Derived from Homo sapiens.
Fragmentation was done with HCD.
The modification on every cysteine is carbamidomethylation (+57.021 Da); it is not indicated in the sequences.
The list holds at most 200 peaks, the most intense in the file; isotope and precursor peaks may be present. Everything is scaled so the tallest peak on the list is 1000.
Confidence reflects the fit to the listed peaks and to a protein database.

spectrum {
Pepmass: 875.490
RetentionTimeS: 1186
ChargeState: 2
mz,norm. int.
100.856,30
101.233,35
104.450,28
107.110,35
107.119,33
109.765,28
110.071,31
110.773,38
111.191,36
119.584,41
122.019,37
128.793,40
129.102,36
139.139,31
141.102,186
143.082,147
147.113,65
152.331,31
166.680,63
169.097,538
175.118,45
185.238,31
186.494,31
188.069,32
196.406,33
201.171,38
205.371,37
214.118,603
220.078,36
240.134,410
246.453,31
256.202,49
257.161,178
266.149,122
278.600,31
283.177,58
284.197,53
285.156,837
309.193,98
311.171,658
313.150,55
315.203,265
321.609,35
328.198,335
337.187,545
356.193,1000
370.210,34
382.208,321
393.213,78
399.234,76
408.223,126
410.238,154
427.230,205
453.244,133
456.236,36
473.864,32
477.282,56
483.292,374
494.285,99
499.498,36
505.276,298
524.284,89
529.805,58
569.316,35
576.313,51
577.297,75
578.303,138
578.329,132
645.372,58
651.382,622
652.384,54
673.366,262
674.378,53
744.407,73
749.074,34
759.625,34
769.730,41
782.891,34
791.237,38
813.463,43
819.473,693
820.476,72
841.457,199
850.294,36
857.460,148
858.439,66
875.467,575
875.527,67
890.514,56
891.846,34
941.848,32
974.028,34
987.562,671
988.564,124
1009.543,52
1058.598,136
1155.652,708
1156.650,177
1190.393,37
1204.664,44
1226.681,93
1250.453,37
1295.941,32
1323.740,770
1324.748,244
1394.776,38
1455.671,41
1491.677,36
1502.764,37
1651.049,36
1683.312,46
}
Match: AAAAAAPAPAPAPAPAPAPAK
Confidence: 0.99
Mods: none
Formula: C80H128N22O22
Calculated monoisotopic mass: 1748.9574 Da
Bond coverage: 15 of 20
Source protein: Myosin light chain 1/3, skeletal muscle isoform (MYL1, P05976)
Residues: 12-32
Species: Homo sapiens
Order not shown by the fragments: P13-A14, P15-A16, P17-A18, P19-A20
Explained peaks: 129.102 -> y1-H2O, 141.102 -> int. AP-CO, 143.082 -> b2, 147.113 -> y1, 169.097 -> int. AP, 214.118 -> b3, 240.134 -> int. AAP, 257.161 -> a4, 266.149 -> int. PAP, 285.156 -> b4, 311.171 -> int. AAAP, 315.203 -> y3, 328.198 -> a5, 337.187 -> int. APAP, 356.193 -> b5, 399.234 -> a6, 427.230 -> b6, 483.292 -> y5, 494.285 -> y11++, 505.276 -> int. PAPAPA, 524.284 -> b7, 529.805 -> y12++, 578.329 -> y13++, 651.382 -> y7, 652.384 -> y7 13C, 819.473 -> y9, 820.476 -> y9 13C, 890.514 -> y10, 987.562 -> y11, 988.564 -> y11 13C, 1058.598 -> y12, 1155.652 -> y13, 1156.650 -> y13 13C, 1226.681 -> y14, 1323.740 -> y15, 1324.748 -> y15 13C, 1394.776 -> y16